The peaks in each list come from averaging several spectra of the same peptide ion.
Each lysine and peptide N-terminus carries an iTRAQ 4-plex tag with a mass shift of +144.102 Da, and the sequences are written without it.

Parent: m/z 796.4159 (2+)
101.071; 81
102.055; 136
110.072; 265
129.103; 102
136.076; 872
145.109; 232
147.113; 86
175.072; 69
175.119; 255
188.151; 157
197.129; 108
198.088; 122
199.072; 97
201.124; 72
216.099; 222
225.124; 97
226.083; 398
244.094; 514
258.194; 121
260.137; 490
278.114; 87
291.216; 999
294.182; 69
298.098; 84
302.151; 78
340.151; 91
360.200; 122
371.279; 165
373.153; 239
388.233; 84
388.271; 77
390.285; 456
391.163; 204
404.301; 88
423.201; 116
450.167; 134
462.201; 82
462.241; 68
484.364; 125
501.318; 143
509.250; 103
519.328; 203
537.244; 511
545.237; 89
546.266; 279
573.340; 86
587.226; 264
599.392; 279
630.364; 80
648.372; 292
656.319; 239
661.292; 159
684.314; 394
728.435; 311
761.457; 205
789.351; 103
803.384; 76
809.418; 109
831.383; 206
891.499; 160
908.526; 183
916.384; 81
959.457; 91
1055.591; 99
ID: DYNFFIEEVK
Confidence in the match: 99%
Runners-up: none found
PTMs: only the fixed ones; Formula: C70[13C]6H110N14[15N]2O21; Calculated monoisotopic mass: 1590.8173 Da; Share of listed intensity explained: 50%; Backbone bonds with an ion: 9 of 9; Residues whose order the peaks leave open: none
Fragment ions: y1 = 291.22; Y immonium = 136.08; b3 = 537.24; b1 = 260.14; y2 = 390.29; b4 = 684.31; y4 = 648.37; a4 = 656.32; tag ion = 145.11; b5 = 831.38; y5 = 761.46; y3 = 519.33; y6 = 908.53; y6-NH3 = 891.50; y3-H2O = 501.32; E immonium = 102.06; b2 = 423.20; a3 = 509.25; y7 = 1055.59; internal-YN = 278.11; y4-H2O = 630.36; a5 = 803.38

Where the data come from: Sampled organism(s): Plasmodium falciparum. The experiment used HCD for fragmentation.